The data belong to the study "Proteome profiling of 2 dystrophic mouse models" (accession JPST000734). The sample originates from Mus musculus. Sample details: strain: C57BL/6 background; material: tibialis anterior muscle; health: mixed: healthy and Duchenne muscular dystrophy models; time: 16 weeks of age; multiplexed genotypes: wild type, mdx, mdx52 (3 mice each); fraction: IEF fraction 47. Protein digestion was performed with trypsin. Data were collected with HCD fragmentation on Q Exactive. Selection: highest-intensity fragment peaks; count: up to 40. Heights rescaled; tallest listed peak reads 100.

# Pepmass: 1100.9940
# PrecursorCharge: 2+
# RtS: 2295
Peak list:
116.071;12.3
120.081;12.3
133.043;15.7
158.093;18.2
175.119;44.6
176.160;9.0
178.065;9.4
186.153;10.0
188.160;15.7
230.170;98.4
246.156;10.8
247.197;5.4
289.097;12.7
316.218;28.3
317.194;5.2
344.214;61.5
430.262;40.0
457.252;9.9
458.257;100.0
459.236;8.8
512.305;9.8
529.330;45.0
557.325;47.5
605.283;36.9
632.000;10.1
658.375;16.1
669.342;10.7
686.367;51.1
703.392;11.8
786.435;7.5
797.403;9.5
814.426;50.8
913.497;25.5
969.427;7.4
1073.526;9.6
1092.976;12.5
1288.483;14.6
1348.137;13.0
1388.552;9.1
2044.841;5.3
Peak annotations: 175.12 is y1 +R | 246.16 is y2 +A | 317.19 is y3 +A | 605.28 is y5 +C(cam)Q | 1288.48 is y10 | 344.21 is b1 +(tmt)-N | 458.26 is b2 +N | 557.33 is b3 +V | 686.37 is b4 +E | 814.43 is b5 +Q | 913.50 is b6 +V | 1073.53 is b7 +C(cam) | 158.09 is y1-NH3 | 669.34 is b4-NH3 | 797.40 is b5-NH3 | 316.22 is a1 | 430.26 is a2 | 529.33 is a3 | 658.38 is a4 | 786.44 is a5 | 289.10 is int. C(cam)Q | 120.08 is immonium F | 133.04 is immonium C(cam) | 230.17 is cleaved tag
Call: (tmt)-NNVEQVC(cam)C(cam)SFEC(cam)QAAR
Confidence: 0.99
Other possibilities: -
Precursor mass error: +3.3 ppm | Share of listed intensity explained: 83% | Cleavages seen: 11 of 15 | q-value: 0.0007 | Species: Mus musculus | Measured neutral mass: 2199.973 Da | Residues the ladder does not order: C8-E11, C12-Q13